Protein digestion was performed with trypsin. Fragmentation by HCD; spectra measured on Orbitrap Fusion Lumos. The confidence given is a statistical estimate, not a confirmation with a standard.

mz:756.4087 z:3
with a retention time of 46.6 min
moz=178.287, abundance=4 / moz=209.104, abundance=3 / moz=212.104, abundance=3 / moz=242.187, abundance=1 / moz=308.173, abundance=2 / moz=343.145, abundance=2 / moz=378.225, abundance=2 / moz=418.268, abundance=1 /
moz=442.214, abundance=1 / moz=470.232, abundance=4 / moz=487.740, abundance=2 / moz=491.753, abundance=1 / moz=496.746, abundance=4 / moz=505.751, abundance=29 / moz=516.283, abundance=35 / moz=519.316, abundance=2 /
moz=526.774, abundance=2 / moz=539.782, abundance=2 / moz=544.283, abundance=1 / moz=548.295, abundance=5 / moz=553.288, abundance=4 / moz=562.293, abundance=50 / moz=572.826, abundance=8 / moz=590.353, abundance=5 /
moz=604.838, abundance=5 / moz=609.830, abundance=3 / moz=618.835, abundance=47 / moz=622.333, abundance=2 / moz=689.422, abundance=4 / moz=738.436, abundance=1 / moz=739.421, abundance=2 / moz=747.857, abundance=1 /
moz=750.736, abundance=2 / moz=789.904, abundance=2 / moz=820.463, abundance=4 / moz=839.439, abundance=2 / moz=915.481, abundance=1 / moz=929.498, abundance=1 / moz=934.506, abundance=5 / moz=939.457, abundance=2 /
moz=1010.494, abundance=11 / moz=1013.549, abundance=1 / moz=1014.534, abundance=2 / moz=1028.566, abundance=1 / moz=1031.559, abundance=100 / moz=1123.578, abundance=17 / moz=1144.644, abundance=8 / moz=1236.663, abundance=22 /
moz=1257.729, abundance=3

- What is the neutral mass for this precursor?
  Mass (neutral) 2266.204 Da, computed as (m/z − 1.00728) × 3.

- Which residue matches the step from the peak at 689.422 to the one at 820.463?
  That is a gap of 131.041, so it matches methionine (M) (residue mass 131.040).

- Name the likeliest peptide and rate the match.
  AHVKGESTEALLPNMVATSLAK 99%

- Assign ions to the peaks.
    418.27 y4
  519.32 y5
  590.35 y6
  689.42 y7
  820.46 y8
  934.51 y9
  1031.56 y10
  516.28 y10(2+)
  1144.64 y11
  572.83 y11(2+)
  1257.73 y12
  209.10 b2
  308.17 b3
  622.33 b6
  939.46 b9
  470.23 b9(2+)
  1010.49 b10
  505.75 b10(2+)
  1123.58 b11
  562.29 b11(2+)
  1236.66 b12
  618.84 b12(2+)
  789.90 b15(2+)
  839.44 b16(2+)
  1013.55 y10-H2O
  1014.53 y10-NH3
  496.75 b10-H2O(2+)
  553.29 b11-H2O(2+)
  609.83 b12-H2O(2+)
  750.74 prec-NH3(3+)
  212.10 internal PN
  343.15 internal PNM
  442.21 internal PNMV

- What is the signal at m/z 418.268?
  m/z 418.268 is due to y4, that is, the last 4 residues (SLAK), charge 1+.